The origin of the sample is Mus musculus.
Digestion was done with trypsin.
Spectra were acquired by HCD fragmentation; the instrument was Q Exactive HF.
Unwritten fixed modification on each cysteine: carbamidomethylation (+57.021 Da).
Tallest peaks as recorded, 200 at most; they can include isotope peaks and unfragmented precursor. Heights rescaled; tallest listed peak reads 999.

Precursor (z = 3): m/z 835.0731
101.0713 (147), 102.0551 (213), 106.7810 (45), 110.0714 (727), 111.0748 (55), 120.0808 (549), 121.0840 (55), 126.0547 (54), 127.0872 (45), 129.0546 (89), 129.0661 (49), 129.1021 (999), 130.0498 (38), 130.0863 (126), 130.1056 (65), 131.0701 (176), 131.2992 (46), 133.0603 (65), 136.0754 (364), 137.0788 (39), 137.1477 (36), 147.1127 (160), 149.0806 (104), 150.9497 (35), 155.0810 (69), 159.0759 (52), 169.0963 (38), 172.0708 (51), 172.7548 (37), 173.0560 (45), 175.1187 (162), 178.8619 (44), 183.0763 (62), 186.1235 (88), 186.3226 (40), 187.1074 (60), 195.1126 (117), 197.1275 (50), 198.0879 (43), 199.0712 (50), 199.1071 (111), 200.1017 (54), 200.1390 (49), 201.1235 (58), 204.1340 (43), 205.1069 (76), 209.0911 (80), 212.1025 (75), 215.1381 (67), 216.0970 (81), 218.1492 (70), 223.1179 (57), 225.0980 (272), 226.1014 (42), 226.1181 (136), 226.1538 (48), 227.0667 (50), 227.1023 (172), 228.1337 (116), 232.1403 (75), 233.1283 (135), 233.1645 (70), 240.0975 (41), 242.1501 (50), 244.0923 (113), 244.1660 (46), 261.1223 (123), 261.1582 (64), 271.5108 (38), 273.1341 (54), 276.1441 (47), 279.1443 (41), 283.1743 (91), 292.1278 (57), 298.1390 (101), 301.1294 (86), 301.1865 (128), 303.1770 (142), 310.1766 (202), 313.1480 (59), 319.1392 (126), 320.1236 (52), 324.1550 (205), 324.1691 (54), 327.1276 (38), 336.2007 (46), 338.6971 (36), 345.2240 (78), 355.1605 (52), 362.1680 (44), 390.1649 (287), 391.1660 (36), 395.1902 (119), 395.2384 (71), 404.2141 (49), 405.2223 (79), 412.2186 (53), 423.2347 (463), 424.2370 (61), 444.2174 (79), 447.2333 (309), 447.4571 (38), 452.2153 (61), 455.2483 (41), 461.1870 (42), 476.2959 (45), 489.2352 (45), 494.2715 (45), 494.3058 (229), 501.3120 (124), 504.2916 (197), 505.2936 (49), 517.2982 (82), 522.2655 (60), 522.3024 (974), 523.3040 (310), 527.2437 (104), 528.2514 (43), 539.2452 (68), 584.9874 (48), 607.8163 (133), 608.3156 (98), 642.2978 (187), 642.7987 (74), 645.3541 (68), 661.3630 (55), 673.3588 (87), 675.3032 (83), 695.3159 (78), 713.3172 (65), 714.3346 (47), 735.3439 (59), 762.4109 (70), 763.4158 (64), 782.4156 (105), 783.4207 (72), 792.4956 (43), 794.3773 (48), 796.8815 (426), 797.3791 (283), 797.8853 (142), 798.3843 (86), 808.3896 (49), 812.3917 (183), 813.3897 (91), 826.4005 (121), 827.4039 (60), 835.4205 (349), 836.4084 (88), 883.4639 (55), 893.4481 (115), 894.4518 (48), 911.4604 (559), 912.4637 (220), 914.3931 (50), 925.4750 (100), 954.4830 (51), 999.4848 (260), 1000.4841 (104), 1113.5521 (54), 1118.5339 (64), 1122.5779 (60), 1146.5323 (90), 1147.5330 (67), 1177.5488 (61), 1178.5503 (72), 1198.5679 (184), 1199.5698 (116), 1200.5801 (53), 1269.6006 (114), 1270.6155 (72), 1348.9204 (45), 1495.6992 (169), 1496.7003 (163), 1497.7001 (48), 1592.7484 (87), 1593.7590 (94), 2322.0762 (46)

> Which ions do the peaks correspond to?
y1 +K (147.1127), y2 +Y (310.1766), y3 +H (447.2333), y5 +TI (661.3630), y6 +T (762.4109), y7 +Y (925.4750), y10 +GSE (1198.5679), y11 +A (1269.6006), y13 +PE (1495.6992), y14 +P (1592.7484), y14(2+) (796.8815), b2 +HS (225.0980), b3 +V (324.1691), b4 +V (423.2347), b5 +V (522.3024), b7 +PY (782.4156), b8 +E (911.4604), y1-H2O (129.1021), y1-NH3 (130.0863), b4-H2O (405.2223), b5-H2O (504.2916), b8-H2O (893.4481), a4 (395.2384), a5 (494.3058), a8 (883.4639), int(AGS-H2O) (198.0879), int(AGS) (216.0970), int(PEA) (298.1390), int(EPP) (324.1550), int(PEAG) (355.1605), int(PYE) (390.1649), int(PPEA) (395.1902), int(PPEAG) (452.2153), int(VPYE) (489.2352), int(PPEAGS) (539.2452), immonium E (102.0551), immonium H (110.0714), immonium Y (136.0754), immonium H isotope (111.0748), y1-H2O isotope (130.1056), immonium Y isotope (137.0788), b2 isotope (226.1014), int(PYE) isotope (391.1660), b4 isotope (424.2370), b5-H2O isotope (505.2936), b5 isotope (523.3040), y6 isotope (763.4158), b7 isotope (783.4207), y14(2+) isotope (797.3791), y14(2+) 2nd isotope (797.8853), y14(2+) 3rd isotope (798.3843), b8-H2O isotope (894.4518), b8 isotope (912.4637), y10 isotope (1199.5698), y10 2nd isotope (1200.5801), y13 isotope (1496.7003), y13 2nd isotope (1497.7001), y14 isotope (1593.7590)

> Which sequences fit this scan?
1. HSVVVPYEPPEAGSEYTTIHYK - 99%